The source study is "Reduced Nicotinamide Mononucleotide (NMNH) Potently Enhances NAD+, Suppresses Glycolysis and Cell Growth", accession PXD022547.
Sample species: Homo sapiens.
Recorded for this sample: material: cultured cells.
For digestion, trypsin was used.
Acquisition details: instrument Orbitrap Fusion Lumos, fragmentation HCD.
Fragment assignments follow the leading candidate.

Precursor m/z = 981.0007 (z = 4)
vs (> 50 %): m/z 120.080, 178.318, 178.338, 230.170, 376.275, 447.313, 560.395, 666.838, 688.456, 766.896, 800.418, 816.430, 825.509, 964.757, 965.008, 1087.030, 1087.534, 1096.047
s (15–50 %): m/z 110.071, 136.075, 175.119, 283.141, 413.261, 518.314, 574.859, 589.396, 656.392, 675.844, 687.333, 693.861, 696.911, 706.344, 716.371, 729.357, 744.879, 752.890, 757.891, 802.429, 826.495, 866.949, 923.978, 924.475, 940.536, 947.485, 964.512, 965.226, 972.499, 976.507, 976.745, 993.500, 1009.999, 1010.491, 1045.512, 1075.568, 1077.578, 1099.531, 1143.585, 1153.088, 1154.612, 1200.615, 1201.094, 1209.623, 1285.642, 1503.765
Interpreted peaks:
110.071  imm H
230.170  intact tag
376.275  y1
413.261  y5 2+
447.313  y2
560.395  y3
666.838  b8-H2O 2+
675.844  b8 2+
688.456  y4
706.344  b4
716.371  b9-H2O 2+
766.896  b10-H2O 2+
800.418  y12-NH3 2+
816.430  b11-H2O 2+
825.509  y5
866.949  b12-H2O 2+
924.475  b13 2+
940.536  y6
976.507  precursor-H2O 4+
976.745  precursor-NH3 4+
1010.491  b15 2+
1087.534  b17-H2O 2+
1153.088  b18 2+
1200.615  b19-H2O 2+
1201.094  b19-NH3 2+
1209.623  b19 2+
1503.765  y11
Candidate: (tmt)-MMVDK(tmt)DGDVTVTN(-nh3)DGATILSMMDVDHQIAK(tmt) [0.35]